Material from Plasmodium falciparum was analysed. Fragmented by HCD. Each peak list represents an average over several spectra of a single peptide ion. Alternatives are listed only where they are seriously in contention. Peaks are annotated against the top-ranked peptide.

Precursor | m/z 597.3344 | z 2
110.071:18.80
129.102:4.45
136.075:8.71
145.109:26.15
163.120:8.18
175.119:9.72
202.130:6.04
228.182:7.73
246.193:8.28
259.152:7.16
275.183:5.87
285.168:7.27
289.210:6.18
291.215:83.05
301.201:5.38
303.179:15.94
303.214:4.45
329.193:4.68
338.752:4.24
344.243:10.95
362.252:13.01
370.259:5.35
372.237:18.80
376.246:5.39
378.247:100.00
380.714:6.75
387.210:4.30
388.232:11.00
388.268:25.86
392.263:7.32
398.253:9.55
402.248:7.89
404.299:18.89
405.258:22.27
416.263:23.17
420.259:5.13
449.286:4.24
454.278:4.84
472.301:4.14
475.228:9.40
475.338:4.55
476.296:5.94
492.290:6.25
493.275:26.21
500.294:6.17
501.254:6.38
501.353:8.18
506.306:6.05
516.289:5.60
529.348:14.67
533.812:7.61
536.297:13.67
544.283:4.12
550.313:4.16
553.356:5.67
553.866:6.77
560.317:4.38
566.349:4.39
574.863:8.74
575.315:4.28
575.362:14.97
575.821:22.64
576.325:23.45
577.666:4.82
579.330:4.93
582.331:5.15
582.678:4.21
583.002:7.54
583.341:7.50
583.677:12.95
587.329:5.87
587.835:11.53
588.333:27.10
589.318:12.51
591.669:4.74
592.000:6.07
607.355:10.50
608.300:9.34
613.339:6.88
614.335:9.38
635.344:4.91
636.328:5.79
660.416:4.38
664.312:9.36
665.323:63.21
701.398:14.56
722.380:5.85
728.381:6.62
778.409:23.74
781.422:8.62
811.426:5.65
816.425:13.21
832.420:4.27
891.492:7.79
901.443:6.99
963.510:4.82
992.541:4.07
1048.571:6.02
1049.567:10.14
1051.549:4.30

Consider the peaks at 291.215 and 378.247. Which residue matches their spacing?
Measured gap 87.032 versus residue mass 87.032: a match to serine (S).

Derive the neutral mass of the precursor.
Mass (neutral) 1192.654 Da, computed as (m/z − 1.00728) × 2.

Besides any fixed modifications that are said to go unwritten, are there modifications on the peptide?
Yes. On the peptide: an iTRAQ 4-plex tag on the N-terminus and an iTRAQ 4-plex tag on K9.

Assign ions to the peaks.
tag ion at 145.109; b1 at 202.130; a2 at 275.183; b2-H2O at 285.168; y1 at 291.215; b2 at 303.179; y2 at 378.247; a3 at 388.268; b3-H2O at 398.253; b3 at 416.263; y3 at 493.275; a4 at 501.353; b4 at 529.348; precursor-H2O²⁺ at 588.333; y4 at 608.300; y5 at 665.323; b6 at 701.398; y6 at 778.409; b7 at 816.425; y7 at 891.492; y8 at 992.541

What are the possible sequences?
#1 [+144.1021]-GTLIGDDSK[+144.1021]: 99%

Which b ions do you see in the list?
b1, b2, b3, b4, b6 and b7.

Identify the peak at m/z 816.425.
Peak at m/z 816.425, assigned b7: the first 7 residues (GTLIGDD), charge 1+.

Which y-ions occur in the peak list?
y1, y2, y3, y4, y5, y6, y7 and y8.